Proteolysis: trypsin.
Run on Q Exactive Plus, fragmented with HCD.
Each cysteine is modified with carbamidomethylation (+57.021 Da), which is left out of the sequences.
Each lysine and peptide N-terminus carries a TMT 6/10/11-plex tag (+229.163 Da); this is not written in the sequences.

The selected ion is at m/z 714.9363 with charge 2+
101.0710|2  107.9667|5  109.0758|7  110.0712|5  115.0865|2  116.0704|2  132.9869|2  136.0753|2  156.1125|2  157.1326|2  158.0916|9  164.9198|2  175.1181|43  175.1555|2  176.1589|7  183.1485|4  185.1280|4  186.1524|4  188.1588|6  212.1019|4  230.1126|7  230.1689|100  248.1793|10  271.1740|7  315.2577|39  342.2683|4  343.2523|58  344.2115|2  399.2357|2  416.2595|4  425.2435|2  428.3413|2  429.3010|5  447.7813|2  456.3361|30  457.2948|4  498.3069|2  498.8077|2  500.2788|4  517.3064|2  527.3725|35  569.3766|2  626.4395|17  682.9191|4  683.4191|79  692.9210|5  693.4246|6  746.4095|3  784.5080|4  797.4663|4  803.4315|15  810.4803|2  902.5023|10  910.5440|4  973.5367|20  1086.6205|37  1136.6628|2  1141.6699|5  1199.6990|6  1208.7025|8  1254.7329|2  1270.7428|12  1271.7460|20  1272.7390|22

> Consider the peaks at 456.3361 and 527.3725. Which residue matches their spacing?
For a gap of 71.0364, the match is alanine (A), with residue mass 71.0371.

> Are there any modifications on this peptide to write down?
No modifications to list.

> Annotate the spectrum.
101.0710 = immonium Q, 157.1326 = int(LA-CO), 158.0916 = y1-NH3, 175.1181 = y1, 185.1280 = int(LA), 212.1019 = int(TQ-H2O), 230.1126 = int(TQ), 230.1689 = cleaved tag, 271.1740 = y2-NH3, 315.2577 = a1, 343.2523 = b1, 399.2357 = y4-NH3, 416.2595 = y4, 428.3413 = a2, 456.3361 = b2, 500.2788 = y5-NH3, 517.3064 = y5, 527.3725 = b3, 626.4395 = b4, 746.4095 = y7, 784.5080 = b6, 803.4315 = y8, 902.5023 = y9, 973.5367 = y10, 1086.6205 = y11, 1141.6699 = b10

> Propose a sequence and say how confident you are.
ILAVGTQTGALR
How sure: 0.99
Alternatives: none

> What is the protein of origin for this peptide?
Syntaxin-binding protein 5 (Stxbp5, Q8K400), residues 72 to 83.